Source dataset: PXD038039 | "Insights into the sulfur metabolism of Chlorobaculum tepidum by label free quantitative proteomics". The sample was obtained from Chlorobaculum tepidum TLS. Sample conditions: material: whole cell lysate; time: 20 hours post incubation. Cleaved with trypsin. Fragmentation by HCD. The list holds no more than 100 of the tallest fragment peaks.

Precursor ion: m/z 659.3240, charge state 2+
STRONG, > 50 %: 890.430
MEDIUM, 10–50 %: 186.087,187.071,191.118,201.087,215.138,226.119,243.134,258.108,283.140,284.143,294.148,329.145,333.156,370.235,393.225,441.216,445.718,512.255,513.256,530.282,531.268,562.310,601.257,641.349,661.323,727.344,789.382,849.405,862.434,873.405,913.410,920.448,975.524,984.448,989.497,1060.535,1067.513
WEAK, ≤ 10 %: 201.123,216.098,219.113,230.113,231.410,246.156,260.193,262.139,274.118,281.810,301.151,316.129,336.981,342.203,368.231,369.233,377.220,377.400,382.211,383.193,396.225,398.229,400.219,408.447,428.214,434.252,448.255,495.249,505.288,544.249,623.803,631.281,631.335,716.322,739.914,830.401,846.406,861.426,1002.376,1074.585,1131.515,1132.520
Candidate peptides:
  AGEAVTQMHFAR (confidence 0.99)
Elemental formula: C56H88N18O17S
Theoretical neutral mass: 1316.6296 Da
Mass error: +3.0 ppm
Explained intensity: 47%
Cleavages seen: 9 of 11
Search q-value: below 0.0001
From protein: Phosphomethylpyrimidine synthase (thiC, Q8KCH9)
Residues: 108-119
Taxon: Chlorobaculum tepidum
Precursor neutral mass: 1316.633 Da
What each peak is: int(GE) (187.071) | int(FA-CO) (191.118) | int(EA) (201.087) | int(VT) (201.123) | int(FA) (219.113) | a3 (230.113) | y2 (246.156) | b3 (258.108) | a4 (301.151) | b4 (329.145) | y3 (393.225) | a5 (400.219) | b5 (428.214) | y7 2+ (445.718) | y8 2+ (495.249) | y4-NH3 (513.256) | y4 (530.282) | y11 2+ (623.803) | y5 (661.323) | y6 (789.382) | y7-NH3 (873.405) | y7 (890.430) | y8 (989.497) | y9 (1060.535)
Likely also present: NAFAGESQAFM[Oxidation]K (2+, m/z 658.80): b2 (186.087) | y2 (294.148) | b3 (333.156) | y3 (441.216) | y4 (512.255) | y6 (727.344) | y8 (913.410) | y9 (984.448) | y10 (1131.515)